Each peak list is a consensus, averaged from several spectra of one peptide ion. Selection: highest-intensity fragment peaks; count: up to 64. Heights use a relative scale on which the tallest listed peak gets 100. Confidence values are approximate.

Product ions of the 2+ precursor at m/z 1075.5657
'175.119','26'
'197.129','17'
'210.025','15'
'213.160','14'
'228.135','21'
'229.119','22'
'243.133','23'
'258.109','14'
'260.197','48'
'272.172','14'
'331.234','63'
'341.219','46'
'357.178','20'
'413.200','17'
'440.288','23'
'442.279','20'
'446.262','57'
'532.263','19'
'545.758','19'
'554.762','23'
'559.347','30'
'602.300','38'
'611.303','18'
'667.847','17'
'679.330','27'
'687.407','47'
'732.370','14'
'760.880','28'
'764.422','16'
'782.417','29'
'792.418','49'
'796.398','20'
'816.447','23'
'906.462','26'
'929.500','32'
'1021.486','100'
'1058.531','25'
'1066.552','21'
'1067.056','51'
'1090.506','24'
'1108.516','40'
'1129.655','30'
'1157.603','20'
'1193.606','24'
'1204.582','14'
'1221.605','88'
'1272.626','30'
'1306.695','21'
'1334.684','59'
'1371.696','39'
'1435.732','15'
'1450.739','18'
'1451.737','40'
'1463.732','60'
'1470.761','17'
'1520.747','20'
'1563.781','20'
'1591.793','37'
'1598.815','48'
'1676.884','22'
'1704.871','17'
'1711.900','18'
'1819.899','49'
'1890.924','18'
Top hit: RFNNFINDSLLEGAIDALK 99%
Mods: none
Calculated monoisotopic mass: 2149.1168 Da
Matched intensity: 73%
Bonds covered: 14 of 18
Protein: 6,7-dimethyl-8-ribityllumazine synthase (ribE, P61714)
Position in protein: 21-39
Order not fixed by the main ion series: R1-N4, L18-K19
Matched peaks: {"228.135": "int IN", "229.119": "int ID", "243.133": "int LE", "258.109": "int EGA", "260.197": "y2", "331.234": "y3", "357.178": "int GAID", "446.262": "y4", "532.263": "b4", "545.758": "b9-H2O^2+", "554.762": "b9^2+", "559.347": "y5", "602.300": "b10-H2O^2+", "611.303": "b10^2+", "667.847": "b11^2+", "679.330": "b5", "687.407": "y7", "732.370": "b12^2+", "760.880": "b13^2+", "764.422": "a6", "792.418": "b6", "796.398": "b14^2+", "816.447": "y8", "906.462": "b7", "1021.486": "b8", "1066.552": "p-H2O^2+", "1067.056": "p-NH3^2+", "1090.506": "b9-H2O", "1108.516": "b9", "1129.655": "y11", "1193.606": "a10", "1204.582": "b10-NH3", "1221.605": "b10", "1306.695": "a11", "1334.684": "b11", "1435.732": "a12", "1463.732": "b12", "1520.747": "b13", "1563.781": "a14", "1591.793": "b14", "1676.884": "a15", "1704.871": "b15", "1819.899": "b16", "1890.924": "b17"}

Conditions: The sample under study is from Escherichia coli. Fragmentation | HCD.